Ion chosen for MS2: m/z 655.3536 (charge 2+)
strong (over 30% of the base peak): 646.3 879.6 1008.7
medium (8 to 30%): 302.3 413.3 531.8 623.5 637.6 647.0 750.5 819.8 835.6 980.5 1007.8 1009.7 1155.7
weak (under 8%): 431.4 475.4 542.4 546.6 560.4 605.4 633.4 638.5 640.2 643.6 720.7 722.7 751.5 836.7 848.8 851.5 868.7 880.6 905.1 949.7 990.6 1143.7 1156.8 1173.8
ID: R[+10.0083]WQGLVEEFK[+8.0142] 98%
Theoretical neutral mass: 1308.6945 Da
Error: -1.4 ppm
Cleavages seen: 5 of 9
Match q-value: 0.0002
Protein match: Threonine synthase (thrC, A0A0H3KG89)
Residues: 3-12
Protein's organism: Staphylococcus aureus
Assignments:
| m/z | ion |
|---|---|
| 302.3 | y2 +FK[+8.0142] |
| 431.4 | y3 +E |
| 560.4 | y4 +E |
| 1143.7 | y9 |
| 750.5 | b6 |
| 879.6 | b7 +E |
| 1008.7 | b8 +E |
| 1155.7 | b9 +F |
| 413.3 | y3-H2O |
| 542.4 | y4-H2O |
| 990.6 | b8-H2O |
| 623.5 | a5 |
| 851.5 | a7 |
| 980.5 | a8 |
| 646.3 | p-H2O^2+ |
| 751.5 | b6 isotope |
| 880.6 | b7 isotope |
| 1009.7 | b8 isotope |
| 1156.8 | b9 isotope |

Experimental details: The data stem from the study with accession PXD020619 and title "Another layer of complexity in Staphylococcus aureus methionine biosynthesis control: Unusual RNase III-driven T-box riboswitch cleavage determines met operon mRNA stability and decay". The sample derives from Staphylococcus aureus subsp. aureus str. Newman. Proteolytic enzyme: trypsin. Spectra were acquired by CID fragmentation. Low-resolution MS/MS; allow 0.5 m/z on fragment masses.